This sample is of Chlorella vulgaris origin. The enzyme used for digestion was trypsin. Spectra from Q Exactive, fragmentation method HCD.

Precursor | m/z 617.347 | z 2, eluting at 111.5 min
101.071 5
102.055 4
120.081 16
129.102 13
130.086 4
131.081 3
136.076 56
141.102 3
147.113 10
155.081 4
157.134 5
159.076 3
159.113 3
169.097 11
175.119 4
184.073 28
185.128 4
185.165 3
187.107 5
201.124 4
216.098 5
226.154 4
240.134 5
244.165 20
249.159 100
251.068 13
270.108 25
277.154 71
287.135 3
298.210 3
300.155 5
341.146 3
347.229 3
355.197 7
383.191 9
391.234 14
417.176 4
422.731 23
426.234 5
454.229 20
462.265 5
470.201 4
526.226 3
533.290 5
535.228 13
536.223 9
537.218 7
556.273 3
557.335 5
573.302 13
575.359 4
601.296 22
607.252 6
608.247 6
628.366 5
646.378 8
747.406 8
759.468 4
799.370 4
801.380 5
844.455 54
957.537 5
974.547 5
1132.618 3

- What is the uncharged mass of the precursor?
  (m/z − 1.00728) × 2 = 1232.679 Da.

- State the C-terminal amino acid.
  K, lysine.

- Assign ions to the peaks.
  y_1: 147.113
y_2: 244.165
y_3: 391.234
y_5: 575.359
y_7: 747.406
y_8: 844.455
y_8(2+): 422.731
y_9: 957.537
b_2: 277.154
y_1-H2O: 129.102
y_1-NH3: 130.086
y_2-H2O: 226.154
a_2: 249.159
internal-PG: 155.081
internal-LA-CO: 157.134
internal-LA: 185.128
internal-PGD: 270.108
internal-DLA: 300.155
internal-IPGD: 383.191
internal-PGDLA: 454.229
internal-PGDLAF: 601.296
imm F: 120.081
imm Y: 136.076

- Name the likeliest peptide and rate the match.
  1. LYIPGDLAFPK (prob. 99%)

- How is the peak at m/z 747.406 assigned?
  For m/z 747.406, the assignment is y_7: the last 7 residues (GDLAFPK), charge 1+.

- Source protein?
  peptidylprolyl isomerase (D9Q98_002957, A0A9D4YZL8), residues 167 to 177.

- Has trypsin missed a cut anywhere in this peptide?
  None present.